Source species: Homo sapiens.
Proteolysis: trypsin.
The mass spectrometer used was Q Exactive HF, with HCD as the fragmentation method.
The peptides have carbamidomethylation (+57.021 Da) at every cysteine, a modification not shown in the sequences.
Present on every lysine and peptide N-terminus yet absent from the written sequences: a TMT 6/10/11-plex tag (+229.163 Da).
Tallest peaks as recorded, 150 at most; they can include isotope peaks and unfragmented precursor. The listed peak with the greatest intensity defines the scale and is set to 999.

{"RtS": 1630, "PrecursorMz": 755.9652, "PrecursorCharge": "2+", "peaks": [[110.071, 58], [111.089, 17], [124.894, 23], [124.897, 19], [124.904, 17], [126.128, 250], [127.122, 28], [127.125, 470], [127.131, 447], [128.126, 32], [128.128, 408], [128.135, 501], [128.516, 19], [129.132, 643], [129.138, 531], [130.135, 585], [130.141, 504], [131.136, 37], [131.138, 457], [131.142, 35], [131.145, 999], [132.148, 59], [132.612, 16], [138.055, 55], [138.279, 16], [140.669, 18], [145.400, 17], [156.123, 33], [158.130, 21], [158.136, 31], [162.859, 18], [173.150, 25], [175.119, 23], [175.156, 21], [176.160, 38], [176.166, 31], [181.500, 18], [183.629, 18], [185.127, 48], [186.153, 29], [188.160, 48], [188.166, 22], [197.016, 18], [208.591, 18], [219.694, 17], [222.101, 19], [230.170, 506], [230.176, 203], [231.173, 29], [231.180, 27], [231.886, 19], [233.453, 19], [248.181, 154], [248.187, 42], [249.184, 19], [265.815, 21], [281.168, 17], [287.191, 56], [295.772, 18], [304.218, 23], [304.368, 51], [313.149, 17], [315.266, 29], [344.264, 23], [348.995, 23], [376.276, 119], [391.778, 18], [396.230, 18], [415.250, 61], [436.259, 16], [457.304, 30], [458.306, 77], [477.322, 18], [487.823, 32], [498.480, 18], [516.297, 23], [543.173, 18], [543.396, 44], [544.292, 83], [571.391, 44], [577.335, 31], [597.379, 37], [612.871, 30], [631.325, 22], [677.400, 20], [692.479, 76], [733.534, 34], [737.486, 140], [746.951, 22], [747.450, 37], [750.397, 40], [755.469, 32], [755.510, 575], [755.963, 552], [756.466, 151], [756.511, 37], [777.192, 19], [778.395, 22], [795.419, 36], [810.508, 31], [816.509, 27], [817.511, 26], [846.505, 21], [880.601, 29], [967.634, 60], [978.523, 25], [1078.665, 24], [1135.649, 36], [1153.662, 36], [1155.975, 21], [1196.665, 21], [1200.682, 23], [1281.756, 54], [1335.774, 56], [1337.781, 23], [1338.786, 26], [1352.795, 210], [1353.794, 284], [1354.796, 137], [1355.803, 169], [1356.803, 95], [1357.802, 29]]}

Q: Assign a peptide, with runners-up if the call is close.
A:
  GQESFKK (firm, 99%)

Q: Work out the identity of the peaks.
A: reporter ion (126.13) | reporter ion (127.12) | reporter ion (127.13) | reporter ion (127.13) | reporter ion (128.13) | reporter ion (128.13) | reporter ion (128.14) | reporter ion (129.13) | reporter ion (129.14) | reporter ion (130.14) | reporter ion (130.14) | reporter ion (131.14) | reporter ion (131.14) | reporter ion (131.14) | reporter ion (131.15) | reporter ion isotope (132.15) | tag ion (230.17) | tag ion isotope (231.17) | b1 (287.19) | y1 (376.28) | b2 (415.25) | a3 (516.30) | b3 (544.29) | y6 2+ (612.87) | b4 (631.33) | y2 (733.53) | prec-H2O 2+ (746.95) | prec-NH3 2+ (747.45) | a5 (750.40) | prec 2+ (755.96) | prec 2+ isotope (756.47) | b5 (778.40) | y3 (880.60) | y4 (967.63) | y5-H2O (1078.67) | b6 (1135.65)

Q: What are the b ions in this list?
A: b1, b2, b3, b4, b5 and b6.

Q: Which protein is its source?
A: Nucleophosmin (NPM1, P06748), residues 224 to 230.

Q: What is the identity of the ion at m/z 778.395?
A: The signal at m/z 778.395 is annotated b5: the first 5 residues (GQESF), charge 1+.

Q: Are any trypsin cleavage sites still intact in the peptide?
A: Cleavage was missed after K6, for a total of 1.